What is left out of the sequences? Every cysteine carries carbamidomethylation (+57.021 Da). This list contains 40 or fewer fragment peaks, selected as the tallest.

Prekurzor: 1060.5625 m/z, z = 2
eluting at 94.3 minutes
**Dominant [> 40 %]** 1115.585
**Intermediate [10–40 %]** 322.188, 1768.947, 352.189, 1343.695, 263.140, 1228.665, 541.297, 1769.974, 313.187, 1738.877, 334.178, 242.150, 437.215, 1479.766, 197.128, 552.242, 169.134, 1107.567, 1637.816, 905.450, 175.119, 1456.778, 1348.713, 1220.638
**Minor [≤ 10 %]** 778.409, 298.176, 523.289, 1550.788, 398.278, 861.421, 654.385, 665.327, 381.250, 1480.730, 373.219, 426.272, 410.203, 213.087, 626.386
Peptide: GKPVTSAMQLSEILLDDFR (0.99)
Calculated monoisotopic mass: 2119.0983 Da
Error: +5.7 ppm
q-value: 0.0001
Neutral mass: 2119.110 Da
Order taken from the database: G1-V4, Q9-L10, S11-I13
Ions assigned:
* 175.119 = y1
* 298.176 = int PVT
* 322.188 = y2
* 426.272 = int KPVT
* 437.215 = y3
* 552.242 = y4
* 665.327 = y5
* 778.409 = y6
* 861.421 = y15-NH3++
* 1107.567 = y9
* 1348.713 = y11
* 1479.766 = y12
* 1550.788 = y13
* 1637.816 = y14
* 1738.877 = y15

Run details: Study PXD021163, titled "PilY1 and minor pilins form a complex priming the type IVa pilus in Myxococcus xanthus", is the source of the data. Sample source (organism): Myxococcus xanthus DK 1622. Sample conditions: strain: DK1622 derivative. Protease for the digest: trypsin. Acquisition was done on Q Exactive.